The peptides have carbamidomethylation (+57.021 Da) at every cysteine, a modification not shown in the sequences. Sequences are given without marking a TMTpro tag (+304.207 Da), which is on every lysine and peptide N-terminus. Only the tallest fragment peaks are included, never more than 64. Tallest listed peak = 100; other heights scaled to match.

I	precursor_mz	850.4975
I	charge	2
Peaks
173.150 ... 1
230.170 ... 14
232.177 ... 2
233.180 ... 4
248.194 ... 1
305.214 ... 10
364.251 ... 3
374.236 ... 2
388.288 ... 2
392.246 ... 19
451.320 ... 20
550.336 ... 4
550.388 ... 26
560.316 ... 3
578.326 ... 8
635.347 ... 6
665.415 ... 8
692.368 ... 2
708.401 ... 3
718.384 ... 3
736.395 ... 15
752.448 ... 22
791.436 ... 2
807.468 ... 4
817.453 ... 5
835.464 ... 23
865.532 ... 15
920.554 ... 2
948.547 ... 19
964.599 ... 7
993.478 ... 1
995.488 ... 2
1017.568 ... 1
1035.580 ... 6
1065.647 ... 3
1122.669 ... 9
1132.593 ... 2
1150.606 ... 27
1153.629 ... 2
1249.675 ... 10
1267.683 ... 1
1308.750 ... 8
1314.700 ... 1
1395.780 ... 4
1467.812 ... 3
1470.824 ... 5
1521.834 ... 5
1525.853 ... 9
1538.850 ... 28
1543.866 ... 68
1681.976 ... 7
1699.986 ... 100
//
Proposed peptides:
1. SWGTVISDVK - 99%
Modified residues: only the fixed ones; Monoisotopic mass: 1698.9802 Da; Precursor error: +0.2 ppm; Explained intensity: 70%; Bond coverage: 9 of 9; From protein: Titin (TTN, A0A9F5I8Y1); Protein positions: 18037-18046; Protein's organism: Python bivittatus; Neutral mass: 1698.980 Da; Stretches of unproven order: none
Identified fragments: 305.214 = intact tag, 364.251 = a1, 392.246 = b1, 451.320 = y1, 550.336 = a2, 550.388 = y2, 560.316 = b2-18, 578.326 = b2, 635.347 = b3, 665.415 = y3, 708.401 = a4, 718.384 = b4-18, 736.395 = b4, 752.448 = y4, 807.468 = a5, 817.453 = b5-18, 835.464 = b5, 865.532 = y5, 920.554 = a6, 948.547 = b6, 964.599 = y6, 1017.568 = b7-18, 1035.580 = b7, 1065.647 = y7, 1122.669 = y8, 1132.593 = b8-18, 1150.606 = b8, 1249.675 = b9, 1308.750 = y9, 1699.986 = precursor

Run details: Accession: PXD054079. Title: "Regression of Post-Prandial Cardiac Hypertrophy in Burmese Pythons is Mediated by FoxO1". The biological source of the sample is Python bivittatus. Conditions of this sample: material: heart ventricle tissue; mixed: pooled feeding timepoints (TMT multiplex). The digesting enzyme was trypsin. The data come from Q Exactive HF-X. The peak lists were processed by MaxQuant, which moves fragments of known charge to their 1+ m/z.